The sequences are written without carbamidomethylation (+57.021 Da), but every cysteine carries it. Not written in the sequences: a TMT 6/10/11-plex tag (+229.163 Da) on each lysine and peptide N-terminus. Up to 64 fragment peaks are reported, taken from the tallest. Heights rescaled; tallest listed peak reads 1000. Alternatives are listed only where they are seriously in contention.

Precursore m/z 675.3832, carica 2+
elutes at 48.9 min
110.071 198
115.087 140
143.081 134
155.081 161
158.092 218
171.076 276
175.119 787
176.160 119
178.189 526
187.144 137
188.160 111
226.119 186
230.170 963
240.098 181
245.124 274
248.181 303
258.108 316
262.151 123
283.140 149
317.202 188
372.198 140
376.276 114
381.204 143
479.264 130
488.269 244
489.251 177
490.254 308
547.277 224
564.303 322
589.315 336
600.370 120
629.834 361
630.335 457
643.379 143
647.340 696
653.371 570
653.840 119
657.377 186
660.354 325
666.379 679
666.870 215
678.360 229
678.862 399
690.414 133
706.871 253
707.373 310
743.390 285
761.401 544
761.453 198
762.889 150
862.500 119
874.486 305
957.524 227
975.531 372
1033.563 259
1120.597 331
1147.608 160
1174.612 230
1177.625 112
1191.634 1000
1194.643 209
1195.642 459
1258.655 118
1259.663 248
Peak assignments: 175.119 [y1] | 262.151 [y2] | 690.414 [y6] | 761.453 [y7] | 862.500 [y8] | 1033.563 [y10] | 317.202 [b1] | 488.269 [b3] | 589.315 [b4] | 660.354 [b5] | 761.401 [b6] | 874.486 [b7] | 975.531 [b8] | 158.092 [y1-NH3] | 245.124 [y2-NH3] | 743.390 [b6-H2O] | 957.524 [b8-H2O] | 666.379 [prec-H2O++] | 666.870 [prec-NH3++] | 230.170 [whole tag]
Candidate: SGNTATLTISR [near certain, 99%]
PTMs: only the fixed ones; Formula: C53[13C]4H101N16[15N]O20; Calculated mass: 1348.7513 Da; Error: +0.4 ppm; Explained intensity: 37%; Bonds covered: 9 of 10; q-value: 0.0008; Precursor neutral mass: 1348.752 Da; Termini: one end was not made by the enzyme; Order not fixed by the main ion series: G2-N3

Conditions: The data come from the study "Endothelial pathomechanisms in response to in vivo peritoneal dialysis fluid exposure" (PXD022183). The sample originates from Homo sapiens. Enzymatic digestion was performed using trypsin. The fragmentation method was HCD, and the measurements were made on Q Exactive.